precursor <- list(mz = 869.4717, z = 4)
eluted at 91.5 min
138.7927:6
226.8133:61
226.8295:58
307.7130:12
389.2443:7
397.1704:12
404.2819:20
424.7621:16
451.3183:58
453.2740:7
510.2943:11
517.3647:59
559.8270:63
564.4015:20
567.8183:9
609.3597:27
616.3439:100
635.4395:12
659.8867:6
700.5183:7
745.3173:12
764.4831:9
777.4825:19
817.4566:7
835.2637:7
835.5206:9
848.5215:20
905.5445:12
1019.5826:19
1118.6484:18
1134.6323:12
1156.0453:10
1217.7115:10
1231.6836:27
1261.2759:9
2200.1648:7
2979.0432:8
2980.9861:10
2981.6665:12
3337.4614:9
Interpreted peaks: 451.3183 (y1+ +K[TMTpro]), 564.4015 (y2+ +I), 635.4395 (y3+ +A), 764.4831 (y4+ +E), 835.5206 (y5+ +A), 1134.6323 (y8+ +PSD), 567.8183 (y8++), 1231.6836 (y9+ +P), 616.3439 (y9++), 404.2819 (b1+ +[TMTpro]-V), 517.3647 (b2+ +I), 777.4825 (b4+ +PY), 848.5215 (b5+ +A), 905.5445 (b6+ +G), 1019.5826 (b7+ +N), 1118.6484 (b8+ +V), 1217.7115 (b9+ +V), 397.1704 (internal PPSD)
Sequence: [TMTpro]-VIPYAGNVVTSDIAYAFGTPPSDAEAIK[TMTpro], probability 99%
Modified residues: a TMTpro tag on the N-terminus and a TMTpro tag on K28 | Formula: C147[13C]14H250N32[15N]4O48 | Calculated mass: 3473.8579 Da | Mass error: -0.1 ppm | Backbone bonds with an ion: 15 of 27

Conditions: The proteins were cleaved with trypsin. Note that the instrument was Orbitrap Fusion Lumos.